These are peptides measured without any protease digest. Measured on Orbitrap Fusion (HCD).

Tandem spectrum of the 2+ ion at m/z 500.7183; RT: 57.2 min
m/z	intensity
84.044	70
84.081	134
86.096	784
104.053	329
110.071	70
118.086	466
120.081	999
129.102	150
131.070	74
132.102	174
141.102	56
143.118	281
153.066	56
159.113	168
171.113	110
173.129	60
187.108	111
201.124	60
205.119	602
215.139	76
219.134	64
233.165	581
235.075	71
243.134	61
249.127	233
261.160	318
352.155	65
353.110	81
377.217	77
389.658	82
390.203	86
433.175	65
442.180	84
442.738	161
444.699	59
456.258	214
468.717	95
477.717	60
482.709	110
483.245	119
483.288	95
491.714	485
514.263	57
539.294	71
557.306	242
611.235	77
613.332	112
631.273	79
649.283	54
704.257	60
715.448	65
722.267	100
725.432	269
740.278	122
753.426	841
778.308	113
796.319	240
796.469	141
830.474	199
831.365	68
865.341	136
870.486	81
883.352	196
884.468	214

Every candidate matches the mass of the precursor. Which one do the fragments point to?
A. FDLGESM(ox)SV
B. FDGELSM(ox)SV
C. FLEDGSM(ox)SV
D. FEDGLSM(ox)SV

C

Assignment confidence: 0.99
Peak labels: y1 +V 118.086; y2 +S 205.119; y3 +M(ox) 352.155; y6 +DGS 611.235; y7 +E 740.278; b2 +FL 261.160; b3 +E 390.203; b6 +DGS 649.283; b7 +M(ox) 796.319; b8 +S 883.352; y2-H2O 187.108; y7-H2O 722.267; b6-H2O 631.273; b7-H2O 778.308; b8-H2O 865.341; a2 233.165; precursor-CH4SO²⁺ 468.717; precursor-H2O²⁺ 491.714; int LE-CO 215.139; int SM(ox) 235.075; int LE 243.134; immonium E-H2O 84.044; immonium L/I 86.096; immonium M 104.053; immonium F 120.081